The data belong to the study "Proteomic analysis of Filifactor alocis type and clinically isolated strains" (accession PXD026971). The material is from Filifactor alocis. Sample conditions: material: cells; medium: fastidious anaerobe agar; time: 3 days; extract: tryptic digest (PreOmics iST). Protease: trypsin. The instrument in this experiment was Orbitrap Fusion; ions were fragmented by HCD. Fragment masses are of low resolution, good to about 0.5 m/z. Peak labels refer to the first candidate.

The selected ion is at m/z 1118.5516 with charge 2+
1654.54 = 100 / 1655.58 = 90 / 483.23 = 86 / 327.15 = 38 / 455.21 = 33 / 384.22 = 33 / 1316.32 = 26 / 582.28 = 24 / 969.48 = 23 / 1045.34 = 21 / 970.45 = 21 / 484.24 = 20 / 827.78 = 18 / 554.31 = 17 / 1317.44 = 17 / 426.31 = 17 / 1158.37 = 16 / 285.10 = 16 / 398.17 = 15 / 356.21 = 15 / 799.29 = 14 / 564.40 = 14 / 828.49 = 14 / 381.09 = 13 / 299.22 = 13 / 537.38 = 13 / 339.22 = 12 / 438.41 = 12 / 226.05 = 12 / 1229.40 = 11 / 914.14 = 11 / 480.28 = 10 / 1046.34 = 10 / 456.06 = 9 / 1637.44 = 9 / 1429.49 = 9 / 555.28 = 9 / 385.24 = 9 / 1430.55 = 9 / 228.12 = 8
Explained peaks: y6 (799.29) | y8 +MD (1045.34) | y9 +I (1158.37) | y10 +A (1229.40) | y12 +IS (1429.49) | y14 +PQ (1654.54) | y14²⁺ (827.78) | b4 (327.15) | b5 +V (426.31) | b6 +G (483.23) | b7 +V (582.28) | b7-H2O (564.40) | a4 (299.22) | a5 (398.17) | a6 (455.21) | a7 (554.31) | b6+i (484.24) | y8+i (1046.34) | y12+i (1430.55) | y14+i (1655.58)
Top candidate: VVAGVGVPQISAIMDC(cam)YEEAK - near certain, 99%
Mods: carbamidomethylation on C16
Chemical formula: C97H158N24O32S2
Bonds covered: 9 of 20
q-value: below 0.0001
Precursor neutral mass: 2235.089 Da
Order not fixed by the main ion series: V1-G4, P8-Q9, I10-S11, M14-D15, C16-K21